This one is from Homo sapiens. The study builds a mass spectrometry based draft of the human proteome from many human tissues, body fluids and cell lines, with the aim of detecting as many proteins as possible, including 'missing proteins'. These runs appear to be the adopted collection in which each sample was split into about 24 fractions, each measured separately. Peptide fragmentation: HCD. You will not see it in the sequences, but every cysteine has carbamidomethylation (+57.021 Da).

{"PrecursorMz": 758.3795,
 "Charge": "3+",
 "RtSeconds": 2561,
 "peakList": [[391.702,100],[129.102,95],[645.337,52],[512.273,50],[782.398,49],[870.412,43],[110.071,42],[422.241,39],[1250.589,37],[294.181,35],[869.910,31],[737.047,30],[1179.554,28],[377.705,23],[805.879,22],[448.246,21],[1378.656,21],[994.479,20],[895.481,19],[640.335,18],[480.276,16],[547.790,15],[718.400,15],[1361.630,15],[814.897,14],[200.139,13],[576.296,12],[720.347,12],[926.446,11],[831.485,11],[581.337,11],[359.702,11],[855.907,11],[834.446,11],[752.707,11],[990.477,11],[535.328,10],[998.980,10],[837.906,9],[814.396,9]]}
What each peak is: 294.18 = y2 +KF | 422.24 = y4 +GA | 535.33 = y5 +I | 834.45 = y8 +GNQ | 994.48 = y9 +C | 1179.55 = y11 +GQ | 1250.59 = y12 +A | 1378.66 = y13 +Q | 814.90 = y15++ +HL | 645.34 = b5 | 782.40 = b6 +H | 391.70 = b6++ | 895.48 = b7 +L | 448.25 = b7++ | 512.27 = b8++ +Q | 547.79 = b9++ +A | 576.30 = b10++ +G | 640.34 = b11++ +Q | 720.35 = b12++ +C | 805.88 = b14++ +GN | 869.91 = b15++ +Q | 926.45 = b16++ +I | 990.48 = b18++ +GA | 1361.63 = y13-NH3 | 581.34 = b5-CH4SO | 718.40 = b6-CH4SO | 831.49 = b7-CH4SO | 737.05 = precursor-CH4SO+++ | 752.71 = precursor-NH3+++ | 200.14 = int. AK | 110.07 = immonium H | 870.41 = b15++ isotope
Sequence: M[Oxidation]REIVHLQAGQCGNQIGAKF
Estimated probability: 50%
Runners-up: M[Oxidation]REIVHIQAGQCGNQIGAKF - 50%
Observed mass: 2272.117 Da